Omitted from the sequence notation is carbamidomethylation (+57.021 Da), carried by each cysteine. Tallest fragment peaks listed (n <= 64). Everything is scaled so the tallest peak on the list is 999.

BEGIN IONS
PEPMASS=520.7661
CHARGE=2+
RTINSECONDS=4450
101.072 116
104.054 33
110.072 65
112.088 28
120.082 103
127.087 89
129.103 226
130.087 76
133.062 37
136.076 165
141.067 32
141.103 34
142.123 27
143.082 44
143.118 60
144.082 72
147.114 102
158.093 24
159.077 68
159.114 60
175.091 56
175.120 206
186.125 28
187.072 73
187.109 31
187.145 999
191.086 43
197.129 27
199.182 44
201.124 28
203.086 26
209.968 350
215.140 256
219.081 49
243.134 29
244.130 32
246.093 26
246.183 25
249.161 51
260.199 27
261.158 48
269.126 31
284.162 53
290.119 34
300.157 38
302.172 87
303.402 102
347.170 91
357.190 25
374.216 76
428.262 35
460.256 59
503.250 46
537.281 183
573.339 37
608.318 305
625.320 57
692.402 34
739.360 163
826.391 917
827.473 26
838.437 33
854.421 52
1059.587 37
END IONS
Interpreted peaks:
187.15: a(2)
826.39: y(8)
608.32: y(6)
215.14: b(2)
175.12: y(1)
537.28: y(5)
136.08: Imm-Y
739.36: y(7)
302.17: b(3)
374.22: y(4)
175.09: internal MA-CO
284.16: b(3)-H2O
219.08: internal SM
191.09: internal SM-CO
290.12: internal SMA
104.05: Imm-M
201.12: internal LS
112.09: Imm-R-NH3
197.13: b(2)-H2O
203.09: internal MA
357.19: y(4)-NH3
158.09: y(1)-NH3
Best match: TLSMAYAGAR (very strong)
Modified residues: none
Theoretical neutral mass: 1039.5121 Da
Error: +5.4 ppm
Matched intensity: 59%
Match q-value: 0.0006
Protein: Malate dehydrogenase, mitochondrial (Mdh2, Q9VEB1)
Precursor neutral mass: 1039.518 Da
Specificity: one end was not made by the enzyme

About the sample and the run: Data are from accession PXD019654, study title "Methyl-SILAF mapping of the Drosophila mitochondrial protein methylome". The sample comes from Drosophila melanogaster. Enzymatic digestion was performed using trypsin. Fragmentation by HCD.